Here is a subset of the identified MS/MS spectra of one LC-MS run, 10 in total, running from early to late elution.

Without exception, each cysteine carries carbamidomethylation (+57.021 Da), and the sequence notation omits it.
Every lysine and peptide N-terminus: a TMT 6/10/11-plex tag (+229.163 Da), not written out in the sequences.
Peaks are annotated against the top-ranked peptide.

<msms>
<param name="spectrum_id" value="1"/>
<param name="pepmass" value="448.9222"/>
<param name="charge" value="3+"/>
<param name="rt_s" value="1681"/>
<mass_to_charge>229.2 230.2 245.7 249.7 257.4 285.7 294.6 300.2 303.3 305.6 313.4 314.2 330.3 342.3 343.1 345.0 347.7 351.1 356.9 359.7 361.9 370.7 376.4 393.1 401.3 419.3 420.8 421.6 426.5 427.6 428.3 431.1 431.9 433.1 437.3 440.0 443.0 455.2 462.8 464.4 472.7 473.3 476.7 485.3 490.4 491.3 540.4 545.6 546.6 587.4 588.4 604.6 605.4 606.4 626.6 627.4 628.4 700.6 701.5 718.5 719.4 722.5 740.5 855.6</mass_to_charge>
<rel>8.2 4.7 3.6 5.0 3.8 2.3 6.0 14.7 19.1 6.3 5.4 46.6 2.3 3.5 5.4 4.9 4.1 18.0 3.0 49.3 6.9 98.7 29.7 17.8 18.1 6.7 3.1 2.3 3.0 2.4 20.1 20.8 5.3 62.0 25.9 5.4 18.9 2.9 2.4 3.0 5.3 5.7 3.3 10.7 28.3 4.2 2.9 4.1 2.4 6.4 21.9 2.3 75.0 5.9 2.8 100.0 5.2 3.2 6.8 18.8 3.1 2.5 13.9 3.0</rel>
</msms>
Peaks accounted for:
- y1 +K, 376.4
- y2 +N, 490.4
- y3 +D, 605.4
- y3++, 303.3
- y4 +I, 718.5
- y4++, 359.7
- b2 +GN, 401.3
- b4 +PE, 627.4
- b4++, 314.2
- b5 +I, 740.5
- b5++, 370.7
- b6 +D, 855.6
- b6++, 428.3
- b7++ +N, 485.3
- y3-H2O, 587.4
- y3-NH3, 588.4
- precursor-H2O+++, 443.0
- y2 13C, 491.3
- y3 13C, 606.4
- b4 13C, 628.4
- y4 13C, 719.4
ID: GNPEIDNK - 0.99
Order not shown by the fragments: G1-N2, P3-E4

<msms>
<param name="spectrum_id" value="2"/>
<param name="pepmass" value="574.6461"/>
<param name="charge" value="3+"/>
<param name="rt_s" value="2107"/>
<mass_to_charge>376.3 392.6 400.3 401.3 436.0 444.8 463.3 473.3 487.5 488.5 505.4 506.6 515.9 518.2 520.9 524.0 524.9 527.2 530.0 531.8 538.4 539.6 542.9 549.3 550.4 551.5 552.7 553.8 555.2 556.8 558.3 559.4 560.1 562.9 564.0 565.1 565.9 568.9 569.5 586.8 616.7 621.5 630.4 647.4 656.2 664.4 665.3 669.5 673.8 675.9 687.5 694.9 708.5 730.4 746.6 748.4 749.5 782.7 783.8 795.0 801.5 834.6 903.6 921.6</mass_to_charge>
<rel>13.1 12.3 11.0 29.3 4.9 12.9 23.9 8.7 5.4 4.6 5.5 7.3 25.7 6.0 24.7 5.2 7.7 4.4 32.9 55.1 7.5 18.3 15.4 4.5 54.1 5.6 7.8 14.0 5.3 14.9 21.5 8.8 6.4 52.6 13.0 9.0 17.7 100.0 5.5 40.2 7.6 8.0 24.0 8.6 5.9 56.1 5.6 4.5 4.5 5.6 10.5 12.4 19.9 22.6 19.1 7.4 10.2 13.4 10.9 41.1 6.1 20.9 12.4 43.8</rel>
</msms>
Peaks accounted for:
- y1 +K, 376.3
- y2 +S, 463.3
- y3 +S, 550.4
- y4 +N, 664.4
- y5 +H, 801.5
- y5++, 401.3
- y6++ +S, 444.8
- b2 +NE, 473.3
- b4 +IT, 687.5
- b5 +F, 834.6
- b6 +S, 921.6
- b7++ +H, 530.0
- b8++ +N, 586.8
- b9++ +S, 630.4
- y4-NH3, 647.4
- b4-H2O, 669.5
- b7-H2O++, 520.9
- y3 13C, 551.5
- y4 13C, 665.3
ID: NEITFSHNSSK - 0.99
Order not shown by the fragments: N1-E2, I3-T4

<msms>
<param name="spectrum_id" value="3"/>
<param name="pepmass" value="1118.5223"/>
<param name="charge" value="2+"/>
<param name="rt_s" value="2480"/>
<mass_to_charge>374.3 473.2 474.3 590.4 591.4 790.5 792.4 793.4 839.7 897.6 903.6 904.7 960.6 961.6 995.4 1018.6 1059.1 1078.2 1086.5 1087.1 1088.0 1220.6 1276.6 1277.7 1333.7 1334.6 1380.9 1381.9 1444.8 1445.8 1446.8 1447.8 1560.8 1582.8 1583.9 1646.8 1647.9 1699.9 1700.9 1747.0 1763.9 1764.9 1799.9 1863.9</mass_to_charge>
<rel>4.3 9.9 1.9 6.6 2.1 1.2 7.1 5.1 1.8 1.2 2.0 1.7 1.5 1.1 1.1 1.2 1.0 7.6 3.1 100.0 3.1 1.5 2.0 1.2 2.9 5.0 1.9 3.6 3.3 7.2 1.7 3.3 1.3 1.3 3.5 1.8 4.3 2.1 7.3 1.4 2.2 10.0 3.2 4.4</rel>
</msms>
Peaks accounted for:
- y3 +AQR, 374.3
- y5 +TD, 590.4
- y7 +SD, 792.4
- y13, 1333.7
- y17, 1763.9
- b3 +GAD, 473.2
- b6 +GM(ox)I, 790.5
- b7 +L, 903.6
- b13, 1444.8
- b15 +SD, 1646.8
- b3 13C, 474.3
- y5 13C, 591.4
ID: GADGM(ox)ILGGPQSDSDTDAQR - 0.90
Order not shown by the fragments: G1-D3, G4-I6, G8-D13, S14-D15, T16-D17, A18-R20

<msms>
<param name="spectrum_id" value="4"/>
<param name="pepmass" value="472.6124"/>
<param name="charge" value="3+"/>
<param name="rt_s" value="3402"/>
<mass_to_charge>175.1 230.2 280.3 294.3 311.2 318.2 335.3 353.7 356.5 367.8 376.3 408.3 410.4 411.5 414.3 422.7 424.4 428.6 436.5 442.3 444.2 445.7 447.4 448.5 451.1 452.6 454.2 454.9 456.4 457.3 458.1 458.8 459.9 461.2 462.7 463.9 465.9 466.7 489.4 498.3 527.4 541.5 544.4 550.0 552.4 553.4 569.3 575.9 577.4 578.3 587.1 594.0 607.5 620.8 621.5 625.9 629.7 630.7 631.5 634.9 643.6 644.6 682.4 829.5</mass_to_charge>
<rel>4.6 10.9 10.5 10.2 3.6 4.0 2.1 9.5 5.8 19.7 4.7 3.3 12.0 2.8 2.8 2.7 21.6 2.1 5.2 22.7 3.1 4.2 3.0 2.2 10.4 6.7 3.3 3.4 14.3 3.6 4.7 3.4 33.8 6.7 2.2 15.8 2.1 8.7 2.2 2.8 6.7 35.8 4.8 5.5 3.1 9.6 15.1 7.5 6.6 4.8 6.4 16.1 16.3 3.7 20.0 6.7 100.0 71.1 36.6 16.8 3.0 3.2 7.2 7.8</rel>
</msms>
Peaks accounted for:
- y1 +R, 175.1
- y2 +C, 335.3
- y3 +Y, 498.3
- y4 +A, 569.3
- y5 +I, 682.4
- y6 +F, 829.5
- b1++ +K, 294.3
- b2++ +F, 367.8
- b3++ +I, 424.4
- b4++ +A, 459.9
- b5++ +Y, 541.5
- b6++ +C, 621.5
- b4-H2O++, 451.1
- precursor-H2O+++, 466.7
ID: KFIAYCR - 0.99
Order not shown by the fragments: none

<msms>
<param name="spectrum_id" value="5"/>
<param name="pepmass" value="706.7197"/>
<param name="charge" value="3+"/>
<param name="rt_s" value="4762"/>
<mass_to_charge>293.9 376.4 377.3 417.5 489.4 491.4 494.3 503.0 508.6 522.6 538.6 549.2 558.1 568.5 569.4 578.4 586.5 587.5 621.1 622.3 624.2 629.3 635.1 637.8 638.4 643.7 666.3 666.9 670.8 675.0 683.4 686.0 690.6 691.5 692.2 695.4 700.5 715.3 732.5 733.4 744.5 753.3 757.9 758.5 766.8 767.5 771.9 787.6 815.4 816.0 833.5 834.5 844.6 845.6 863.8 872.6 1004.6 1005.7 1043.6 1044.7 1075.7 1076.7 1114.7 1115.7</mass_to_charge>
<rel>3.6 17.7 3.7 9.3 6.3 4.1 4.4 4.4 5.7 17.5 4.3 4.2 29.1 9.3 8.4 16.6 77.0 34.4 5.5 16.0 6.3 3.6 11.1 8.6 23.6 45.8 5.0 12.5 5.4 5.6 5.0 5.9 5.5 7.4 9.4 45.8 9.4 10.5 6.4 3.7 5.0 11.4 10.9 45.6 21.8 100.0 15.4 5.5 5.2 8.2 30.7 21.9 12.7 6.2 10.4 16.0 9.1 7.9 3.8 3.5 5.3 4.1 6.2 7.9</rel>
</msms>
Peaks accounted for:
- y1 +K, 376.4
- y2 +L, 489.4
- y3 +P, 586.5
- y3++, 293.9
- y4 +N, 700.5
- y5 +S, 787.6
- y6 +G, 844.6
- y7 +C, 1004.6
- y7++, 503.0
- y8 +A, 1075.7
- y8++, 538.6
- y10++ +PL, 643.7
- b4, 732.5
- b5 +T, 833.5
- b5++, 417.5
- b7 +PL, 1043.6
- b7++, 522.6
- b8 +A, 1114.7
- b8++, 558.1
- b9++ +C, 637.8
- y3-H2O, 568.5
- b12-H2O++, 757.9
- y1 13C, 377.3
- y3 13C, 587.5
- b4 13C, 733.4
- y6 13C, 845.6
- y8 13C, 1076.7
ID: TTHYTPLACGSNPLK - 0.99
Order not shown by the fragments: T1-Y4, P6-L7

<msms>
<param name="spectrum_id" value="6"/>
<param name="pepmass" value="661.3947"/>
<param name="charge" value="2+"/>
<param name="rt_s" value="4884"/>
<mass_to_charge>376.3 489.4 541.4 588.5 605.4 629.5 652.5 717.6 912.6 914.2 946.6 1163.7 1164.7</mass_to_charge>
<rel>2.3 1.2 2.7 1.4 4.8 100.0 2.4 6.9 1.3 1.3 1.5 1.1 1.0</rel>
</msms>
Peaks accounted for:
- y1 +K, 376.3
- y2 +I, 489.4
- y3 +V, 588.5
- y4 +E, 717.6
- b3 +LM(ox)D, 605.4
- b6 +EVI, 946.6
- precursor-H2O++, 652.5
ID: LM(ox)DEVIK - 0.90
Order not shown by the fragments: L1-D3

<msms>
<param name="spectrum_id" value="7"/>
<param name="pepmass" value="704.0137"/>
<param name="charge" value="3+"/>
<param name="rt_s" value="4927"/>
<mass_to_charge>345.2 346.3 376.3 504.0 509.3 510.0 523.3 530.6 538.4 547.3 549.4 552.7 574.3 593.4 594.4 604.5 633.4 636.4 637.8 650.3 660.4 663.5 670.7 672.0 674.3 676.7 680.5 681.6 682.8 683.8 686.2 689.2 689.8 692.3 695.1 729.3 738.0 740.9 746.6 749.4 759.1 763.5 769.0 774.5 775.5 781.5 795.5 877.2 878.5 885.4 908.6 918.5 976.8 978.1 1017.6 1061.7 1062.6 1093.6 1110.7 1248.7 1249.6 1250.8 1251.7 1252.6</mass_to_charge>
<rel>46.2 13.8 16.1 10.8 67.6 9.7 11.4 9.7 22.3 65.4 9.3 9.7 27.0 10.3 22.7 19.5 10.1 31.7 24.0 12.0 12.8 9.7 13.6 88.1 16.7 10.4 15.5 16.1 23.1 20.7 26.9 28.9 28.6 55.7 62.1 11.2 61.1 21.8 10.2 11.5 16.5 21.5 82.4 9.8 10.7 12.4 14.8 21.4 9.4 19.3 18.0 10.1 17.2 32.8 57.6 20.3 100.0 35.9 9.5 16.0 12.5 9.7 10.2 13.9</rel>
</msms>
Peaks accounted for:
- y5, 549.4
- y6 +S, 636.4
- y7 +L, 749.4
- y10 +PGN, 1017.6
- y10++, 509.3
- y11++ +S, 552.7
- b4, 692.3
- b5 +A, 763.5
- b6 +D, 878.5
- b8 +QS, 1093.6
- b8++, 547.3
- b11++ +PGN, 681.6
- b12++ +L, 738.0
- b13++ +S, 781.5
- y13++ or b4-H2O, 674.3
ID: ADEFADQSPGNLSSSSLR - 0.90
Order not shown by the fragments: A1-F4, P9-N11, S14-R18

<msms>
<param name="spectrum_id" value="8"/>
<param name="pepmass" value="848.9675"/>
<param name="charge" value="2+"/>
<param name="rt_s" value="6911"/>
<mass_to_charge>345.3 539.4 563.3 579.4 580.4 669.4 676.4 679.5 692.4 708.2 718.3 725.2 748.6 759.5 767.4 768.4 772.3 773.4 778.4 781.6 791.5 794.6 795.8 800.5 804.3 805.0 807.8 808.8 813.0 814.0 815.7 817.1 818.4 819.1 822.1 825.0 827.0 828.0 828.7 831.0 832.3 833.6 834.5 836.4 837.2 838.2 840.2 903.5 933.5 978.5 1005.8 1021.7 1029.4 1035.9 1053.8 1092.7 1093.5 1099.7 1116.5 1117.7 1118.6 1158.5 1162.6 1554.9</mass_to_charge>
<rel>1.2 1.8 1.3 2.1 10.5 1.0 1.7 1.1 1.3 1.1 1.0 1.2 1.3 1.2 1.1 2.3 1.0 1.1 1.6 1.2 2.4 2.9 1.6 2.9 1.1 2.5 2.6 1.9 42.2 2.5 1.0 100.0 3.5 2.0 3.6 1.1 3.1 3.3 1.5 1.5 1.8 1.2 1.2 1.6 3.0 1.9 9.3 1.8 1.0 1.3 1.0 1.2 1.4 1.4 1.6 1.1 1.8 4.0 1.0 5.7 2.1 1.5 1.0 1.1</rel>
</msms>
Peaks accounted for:
- y6, 580.4
- y8 +TL, 794.6
- b8, 1117.7
- b13++, 791.5
- b8-H2O, 1099.7
- precursor-H2O++, 840.2
- y8 13C, 795.8
- b8 13C, 1118.6
ID: DLM(ox)ANLTLPPGGRP - 0.90
Order not shown by the fragments: D1-L6, T7-L8, P9-R13

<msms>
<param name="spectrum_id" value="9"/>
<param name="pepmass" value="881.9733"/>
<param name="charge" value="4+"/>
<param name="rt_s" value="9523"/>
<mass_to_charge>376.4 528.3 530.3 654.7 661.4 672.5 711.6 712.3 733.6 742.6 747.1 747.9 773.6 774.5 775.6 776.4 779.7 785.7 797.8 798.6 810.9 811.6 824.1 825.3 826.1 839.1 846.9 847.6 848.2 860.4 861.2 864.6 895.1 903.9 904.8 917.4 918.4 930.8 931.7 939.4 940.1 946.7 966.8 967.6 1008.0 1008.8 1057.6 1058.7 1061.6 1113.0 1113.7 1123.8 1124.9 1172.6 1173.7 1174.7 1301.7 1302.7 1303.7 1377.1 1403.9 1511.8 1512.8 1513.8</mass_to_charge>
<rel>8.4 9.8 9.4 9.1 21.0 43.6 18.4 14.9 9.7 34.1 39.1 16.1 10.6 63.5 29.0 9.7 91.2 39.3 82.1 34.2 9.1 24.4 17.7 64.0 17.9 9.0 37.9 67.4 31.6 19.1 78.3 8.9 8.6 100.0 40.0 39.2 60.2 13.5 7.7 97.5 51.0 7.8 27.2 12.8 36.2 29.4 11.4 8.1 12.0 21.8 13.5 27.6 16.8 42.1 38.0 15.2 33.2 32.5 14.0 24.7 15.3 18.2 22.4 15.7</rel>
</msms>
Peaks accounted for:
- y1 +K, 376.4
- y2 +K, 733.6
- y4 +NV, 946.7
- y7++ +TME, 654.7
- y8++ +N, 711.6
- y9++ +A, 747.1
- y10++ +T, 797.8
- y12++ +LV, 903.9
- y13++ +A, 939.4
- y14++ +H, 1008.0
- y14+++, 672.5
- y16++ +PL, 1113.0
- b3 +DGQ, 530.3
- b4 +M, 661.4
- b5 +L, 774.5
- b8 +PGE, 1057.6
- b9 +D, 1172.6
- b10 +E, 1301.7
- b12 +PL, 1511.8
- b13++ +H, 825.3
- b14++ +A, 860.4
- b15++ +L, 917.4
- b16++ +V, 966.8
- y8-H2O, 1403.9
- b5 13C, 775.6
- b8 13C, 1058.7
- b9 13C, 1173.7
- b10 13C, 1302.7
ID: DGQMLPGEDEPLHALVTANTMENVKK - 0.99
Order not shown by the fragments: D1-Q3, P6-E8, P11-L12, T20-E22, N23-V24

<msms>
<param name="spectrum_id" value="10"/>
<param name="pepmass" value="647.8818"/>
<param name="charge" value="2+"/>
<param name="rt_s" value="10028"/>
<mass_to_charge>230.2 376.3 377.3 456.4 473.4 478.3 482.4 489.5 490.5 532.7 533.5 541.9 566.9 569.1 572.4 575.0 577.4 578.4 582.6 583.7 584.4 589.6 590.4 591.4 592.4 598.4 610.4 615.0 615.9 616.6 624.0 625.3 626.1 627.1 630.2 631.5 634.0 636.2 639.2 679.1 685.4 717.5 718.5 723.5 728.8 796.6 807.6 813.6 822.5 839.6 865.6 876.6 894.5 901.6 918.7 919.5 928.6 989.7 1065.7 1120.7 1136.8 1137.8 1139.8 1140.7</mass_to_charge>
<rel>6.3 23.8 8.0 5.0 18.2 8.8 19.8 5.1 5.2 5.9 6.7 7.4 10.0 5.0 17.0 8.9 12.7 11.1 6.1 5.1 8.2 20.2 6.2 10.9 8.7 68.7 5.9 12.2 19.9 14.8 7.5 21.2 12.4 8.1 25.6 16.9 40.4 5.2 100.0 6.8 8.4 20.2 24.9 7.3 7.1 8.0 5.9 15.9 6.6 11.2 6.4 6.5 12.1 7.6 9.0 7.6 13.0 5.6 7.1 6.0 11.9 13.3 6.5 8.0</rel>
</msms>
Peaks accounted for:
- y1 +K, 376.3
- y4 +GER, 718.5
- y6 +LS, 918.7
- b2 +M(ox)L, 490.5
- b3 +S, 577.4
- precursor-H2O++, 639.2
ID: M(ox)LSGERK - 0.90; alternatively M(ox)IDSARK - 0.05
The evidence is split between these peptides.
Order not shown by the fragments: G4-R6

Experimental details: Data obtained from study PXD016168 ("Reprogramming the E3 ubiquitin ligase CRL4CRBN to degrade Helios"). The sample is from Homo sapiens. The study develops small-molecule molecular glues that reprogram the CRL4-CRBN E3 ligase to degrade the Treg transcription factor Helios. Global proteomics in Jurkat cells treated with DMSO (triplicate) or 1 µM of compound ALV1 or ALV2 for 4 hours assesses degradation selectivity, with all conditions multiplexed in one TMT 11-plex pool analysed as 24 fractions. The digest was prepared with trypsin. Instrument = Orbitrap Fusion Lumos; fragmentation = CID. MS2 resolution: low (0.5 m/z tolerance).